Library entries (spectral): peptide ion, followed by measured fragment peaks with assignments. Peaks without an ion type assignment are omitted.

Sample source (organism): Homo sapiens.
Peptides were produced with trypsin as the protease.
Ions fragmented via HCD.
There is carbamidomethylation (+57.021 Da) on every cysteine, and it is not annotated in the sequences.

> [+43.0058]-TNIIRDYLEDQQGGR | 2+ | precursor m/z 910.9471
902.434[100] (y8)
545.278[69] (y5)
1276.615[49] (b10)
1065.494[27] (y9)
1180.520[21] (y10)
372.187[18] (b3)
1319.595[18] (y11-17)
241.093[16] (b2-18)
660.305[15] (y6)
756.399[15] (b6)
1432.683[12] (y12-17)
175.119[12] (y1)
344.193[11] (a3)
1161.588[10] (b9)
789.346[10] (y7)
901.942[10] (parent-18^2+)
1259.587[9] (b10-17)
528.253[9] (y5-17)
259.103[9] (b2)
216.098[8] (internal DQ-28)
1404.678[7] (b11)
1032.542[7] (b8)
227.175[7] (internal II)
417.220[7] (y4)
158.092[6] (y1-17)
400.194[5] (y4-17)
641.373[5] (b5)
289.162[5] (y3)
830.408[5] (y14-17^2+)
272.135[4] (y3-17)
919.458[4] (b7)
1133.590[4] (a9)
215.113[4] (y2-17)
1646.766[4] (b14)
739.371[3] (b6-17)
725.356[3] (y12^2+)
199.180[3] (internal II-28)
485.273[3] (b4)
228.134[3] (internal NI)
1004.544[3] (a8)
232.141[3] (y2)
1532.722[3] (b12)
1163.488[3] (y10-17)
1144.561[3] (b9-17)
1387.635[3] (b11-17)
643.277[3] (y6-17)
468.244[2] (b4-17)
1015.513[2] (b8-17)
838.919[2] (y14^2+)
1618.769[2] (a14)
244.093[2] (internal DQ)
1162.503[2] (y10-18)
Reliability: 99%

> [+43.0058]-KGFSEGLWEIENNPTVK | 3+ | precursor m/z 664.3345
159.092[100] (immonium W)
801.408[77] (y7)
914.492[51] (y8)
672.367[50] (y6)
444.281[42] (y4)
1043.533[33] (y9)
316.129[24] (internal WE)
762.373[22] (b7)
745.353[22] (b7-17)
783.404[18] (y7-18)
558.322[14] (y5)
147.113[12] (y1)
1077.497[12] (b9)
1025.524[12] (y9-18)
784.380[12] (y7-17)
426.270[11] (y4-18)
246.180[10] (y2)
948.453[9] (b8)
897.467[9] (y8-17)
243.133[8] (internal EI)
1060.477[8] (b9-17)
649.289[7] (b6)
215.139[7] (internal EI-28)
592.273[5] (b5)
931.425[5] (b8-17)
347.227[5] (y3)
744.359[4] (b7-18)
244.092[4] (internal EN)
376.199[4] (b3)
1229.611[4] (y10)
655.336[4] (y6-17)
734.385[4] (a7)
474.734[4] (b8^2+)
575.251[3] (b5-17)
288.134[3] (internal WE-28)
359.170[3] (b3-17)
212.103[2] (b2-17)
226.083[2] (internal EN-18)
274.103[2] (internal SEG)
631.276[2] (b6-18)
201.123[2] (internal TV)
216.099[2] (internal EN-28)
173.128[2] (internal TV-28)
372.175[2] (internal EIE)
Reliability: 99%

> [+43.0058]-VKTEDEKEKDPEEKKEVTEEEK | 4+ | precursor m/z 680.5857
737.865[100] (y12^2+)
817.054[99] (y20^3+)
676.580[49] (parent-17^4+ isotope)
271.176[26] (b2)
676.826[25] (parent-17^4+ 2nd isotope)
863.402[24] (y7)
676.327[19] (parent-17^4+)
276.155[19] (y2)
258.145[19] (y2-18)
254.150[19] (b2-17)
991.499[18] (y8)
560.299[18] (y9^2+)
702.010[14] (y17^3+)
734.352[12] (y6)
615.810[12] (y10-18^2+)
783.368[11] (y19^3+)
635.285[10] (y5)
624.820[10] (y10^2+)
496.251[10] (y8^2+)
623.799[10] (b10^2+ isotope)
924.449[9] (y15^2+ isotope)
795.385[9] (y13^2+)
614.787[9] (b10-17^2+)
645.066[8] (y21^4+)
740.360[8] (y18^3+)
387.187[8] (y3-18)
671.822[8] (b11^2+)
623.302[8] (b10^2+)
616.298[8] (b5)
231.097[7] (internal TE)
728.863[7] (y12-18^2+)
859.430[7] (y14^2+)
923.947[7] (y15^2+)
356.144[7] (internal PEE)
729.356[4] (b18^3+)
203.102[4] (y3^2+)
845.395[4] (y7-18)
372.220[4] (b3)
856.398[4] (b7-17)
573.282[3] (y14^3+)
676.079[3] (parent-18^4+)
475.167[3] (internal TEDE)
745.325[3] (b6)
534.243[3] (y4)
373.172[3] (b6^2+)
405.200[3] (y3)
645.314[3] (y21^4+ isotope)
Reliability: 99%

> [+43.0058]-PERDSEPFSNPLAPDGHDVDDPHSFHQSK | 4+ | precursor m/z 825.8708
757.310[100] (b6)
484.241[70] (y8^2+)
909.894[62] (y16^2+ isotope)
967.473[58] (y8)
1202.506[55] (b10)
909.393[48] (y16^2+)
944.909[25] (y17^2+)
1001.436[23] (b8)
1049.990[23] (y19^2+)
733.361[21] (y6)
475.236[18] (y8-18^2+)
1167.492[17] (b21^2+)
1070.447[16] (b9-18)
1088.461[15] (b9)
435.711[13] (y7^2+)
235.120[13] (internal PH)
900.889[12] (y16-17^2+)
700.993[12] (y19^3+ 2nd isotope)
427.684[12] (b7^2+)
803.353[12] (y14^2+)
499.261[12] (y4)
650.284[11] (b11^2+)
1484.671[11] (b13 isotope)
1483.673[11] (b13)
1082.500[11] (y9)
593.249[10] (b10-17^2+)
698.307[10] (b12-17^2+)
282.181[9] (internal PLA)
522.193[9] (internal PDGHD)
900.379[8] (y16-18^2+)
1412.637[8] (b12)
1185.493[8] (b10-17)
700.653[8] (y19^3+ isotope)
1184.482[4] (b10-18)
628.274[4] (b5)
646.327[4] (y5)
700.320[4] (y19^3+)
860.867[4] (y15^2+)
621.261[4] (internal PDGHDV)
949.459[4] (y8-18)
870.416[4] (y7)
1158.992[4] (b21-17^2+)
446.202[4] (internal PFSN)
739.310[4] (b6-18)
1071.428[3] (b9-17)
592.756[3] (b10-18^2+)
501.222[3] (b8^2+)
362.202[3] (y3)
344.191[3] (y3-18)
535.730[3] (b9-18^2+)
1455.685[3] (a13)
630.272[3] (y17^3+)
266.124[3] (internal HQ)
524.206[3] (b4-17)
379.161[3] (b6^2+)
1040.989[3] (y19-18^2+)
Reliability: 99%